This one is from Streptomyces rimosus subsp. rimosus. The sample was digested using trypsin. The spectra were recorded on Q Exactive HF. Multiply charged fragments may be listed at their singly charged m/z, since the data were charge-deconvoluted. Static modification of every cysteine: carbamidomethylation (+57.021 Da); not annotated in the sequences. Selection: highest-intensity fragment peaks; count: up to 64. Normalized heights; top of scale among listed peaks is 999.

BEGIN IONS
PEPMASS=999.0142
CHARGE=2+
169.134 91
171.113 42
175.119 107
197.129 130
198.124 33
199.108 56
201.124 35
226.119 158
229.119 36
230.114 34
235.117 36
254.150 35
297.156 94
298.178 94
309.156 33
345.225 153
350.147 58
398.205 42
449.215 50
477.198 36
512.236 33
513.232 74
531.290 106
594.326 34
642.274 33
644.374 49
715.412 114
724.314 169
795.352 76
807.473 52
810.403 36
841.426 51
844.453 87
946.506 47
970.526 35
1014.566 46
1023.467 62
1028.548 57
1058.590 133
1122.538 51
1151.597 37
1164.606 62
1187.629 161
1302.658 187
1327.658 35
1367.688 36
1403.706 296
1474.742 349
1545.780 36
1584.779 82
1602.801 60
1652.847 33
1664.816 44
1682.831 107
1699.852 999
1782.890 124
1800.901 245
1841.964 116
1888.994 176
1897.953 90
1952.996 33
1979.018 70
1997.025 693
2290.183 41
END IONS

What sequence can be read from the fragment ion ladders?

The precursor at m/z 999.0142 with charge 2+ has a neutral mass of 1996.014 Da.

With water plus a proton (19.018) as the starting point, the y ladder from the C-terminus reads:
y1 175.119: +156.101 = R
y3 345.225: +170.106 = a gap (could be A + V, or G + L/I, in either order)
y 531.290: +186.065 = a gap (could be W, or A + D, or E + G, in either order)
y 644.374: +113.084 = L/I
y 715.412: +71.038 = A
y 844.453: +129.041 = E
y 1058.590: +214.137 = a gap (could be L/I + T, in either order)
y 1187.629: +129.039 = E
y 1302.658: +115.029 = D
y 1403.706: +101.048 = T
y 1474.742: +71.036 = A
y 1602.801: +128.059 = Q
y 1699.852: +97.051 = P
y 1800.901: +101.049 = T
y 1897.953: +97.052 = P
From the last y ion up to MH+: 99.07 = V

b series (read from the N-terminus; start 1.007, a proton):
b2 197.129: +196.122 = a gap (could be P + V, in either order)
b3 298.178: +101.049 = T
b 594.326: +296.148 = a gap, not read here
b 810.403: +216.077 = a gap (could be D + T, or E + S, in either order)

Result: VPTPQATDE<214.137>EAL<186.065><170.106>R, incomplete where a mass is shown. L is written for L/I.

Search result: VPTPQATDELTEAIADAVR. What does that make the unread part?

214.137: LT, 214.132 by calculation
186.065: AD, 186.064 by calculation
170.106: AV, 170.106 by calculation
The whole peptide comes to 1996.011 Da, against 1996.014 measured.

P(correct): 99%
Matched peaks: a2 (169.134), int(AV) (171.113), y1 (175.119), b2 (197.129), int(PQ-CO) (198.124), int(PT) (199.108), int(PQ) (226.119), int(PQA) (297.156), b3 (298.178), y3 (345.225), int(TPQA) (398.205), int(PQATD) (513.232), y5 (531.290), b6 (594.326), int(PQATDE) (642.274), y6 (644.374), y7 (715.412), b8 (810.403), y16-H2O++ (841.426), y8 (844.453), y10 (1058.590), y11 (1187.629), y12 (1302.658), y13 (1403.706), y14 (1474.742), y15-H2O (1584.779), y15 (1602.801), y16-NH3 (1682.831), y16 (1699.852), y17-H2O (1782.890), y17 (1800.901), y18 (1897.953), precursor (1997.025)